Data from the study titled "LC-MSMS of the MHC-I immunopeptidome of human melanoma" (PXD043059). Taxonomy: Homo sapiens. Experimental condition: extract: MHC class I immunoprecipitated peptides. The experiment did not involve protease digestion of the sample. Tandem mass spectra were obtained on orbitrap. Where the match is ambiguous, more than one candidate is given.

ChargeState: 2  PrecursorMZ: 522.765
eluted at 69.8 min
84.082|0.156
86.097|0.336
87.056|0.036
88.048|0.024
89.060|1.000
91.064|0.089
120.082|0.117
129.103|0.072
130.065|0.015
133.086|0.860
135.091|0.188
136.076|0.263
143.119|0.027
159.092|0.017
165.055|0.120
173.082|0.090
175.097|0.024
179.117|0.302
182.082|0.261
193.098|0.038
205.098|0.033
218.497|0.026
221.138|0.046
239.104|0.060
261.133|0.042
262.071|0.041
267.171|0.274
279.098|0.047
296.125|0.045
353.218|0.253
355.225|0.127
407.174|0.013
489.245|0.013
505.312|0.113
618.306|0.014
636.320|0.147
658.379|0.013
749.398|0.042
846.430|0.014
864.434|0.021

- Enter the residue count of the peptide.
  It has 9 residues.

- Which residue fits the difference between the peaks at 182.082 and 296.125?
  Measured gap 114.043 versus residue mass 114.043: a match to asparagine (N).

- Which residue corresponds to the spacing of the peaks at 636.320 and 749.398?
  Taking the difference yields 113.078, in agreement with leucine or isoleucine (L/I), residue mass 113.084.

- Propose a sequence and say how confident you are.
  - KTMAGFINY (prob. 99%)

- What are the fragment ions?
  182.082 (y1); 296.125 (y2); 489.245 (b5); 636.320 (b6); 749.398 (b7); 279.098 (y2-NH3); 618.306 (b6-H2O); 846.430 (b8-NH3); 407.174 (internal-MAGF); 84.082 (imm. K-NH3); 86.097 (imm. L/I); 87.056 (imm. N); 120.082 (imm. F); 136.076 (imm. Y)

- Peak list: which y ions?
  y1 and y2.